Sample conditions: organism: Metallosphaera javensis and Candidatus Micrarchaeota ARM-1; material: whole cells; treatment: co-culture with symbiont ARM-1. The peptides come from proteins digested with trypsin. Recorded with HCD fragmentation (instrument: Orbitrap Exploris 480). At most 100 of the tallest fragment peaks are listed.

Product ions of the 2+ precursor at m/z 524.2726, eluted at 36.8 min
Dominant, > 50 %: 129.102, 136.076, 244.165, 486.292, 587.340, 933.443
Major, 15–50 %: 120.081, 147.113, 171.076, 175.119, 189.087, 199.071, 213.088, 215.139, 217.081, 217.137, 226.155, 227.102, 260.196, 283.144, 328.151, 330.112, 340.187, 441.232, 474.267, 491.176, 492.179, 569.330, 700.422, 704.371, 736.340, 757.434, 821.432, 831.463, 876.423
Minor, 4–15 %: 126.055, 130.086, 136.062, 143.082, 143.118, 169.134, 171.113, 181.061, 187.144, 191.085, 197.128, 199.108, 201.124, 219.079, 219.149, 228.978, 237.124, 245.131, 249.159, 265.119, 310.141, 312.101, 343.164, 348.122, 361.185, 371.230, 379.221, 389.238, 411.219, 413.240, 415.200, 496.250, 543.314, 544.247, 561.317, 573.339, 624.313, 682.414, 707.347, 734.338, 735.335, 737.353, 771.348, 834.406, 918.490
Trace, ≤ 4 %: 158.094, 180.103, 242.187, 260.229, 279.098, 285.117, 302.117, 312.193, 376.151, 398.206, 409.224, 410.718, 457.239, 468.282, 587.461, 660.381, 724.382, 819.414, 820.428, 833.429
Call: ESMITPEIK, 0.99
Calculated monoisotopic mass: 1046.5318 Da
Precursor mass error: -1.1 ppm
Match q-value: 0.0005
Peaks accounted for:
y1-H2O	129.102
y1-NH3	130.086
y1	147.113
a2	189.087
b2-H2O	199.071
b2	217.081
y2-H2O	242.187
y2	260.196
internal TPE-H2O	310.141
internal ITP	312.193
internal TPE	328.151
b3-H2O	330.112
internal PEI	340.187
b3	348.122
y3-H2O	371.230
y3	389.238
internal ITPE	441.232
y4-H2O	468.282
y4	486.292
b5-H2O	544.247
y5-H2O	569.330
y5	587.340
y6-H2O	682.414
y6	700.422
y7	831.463
y8	918.490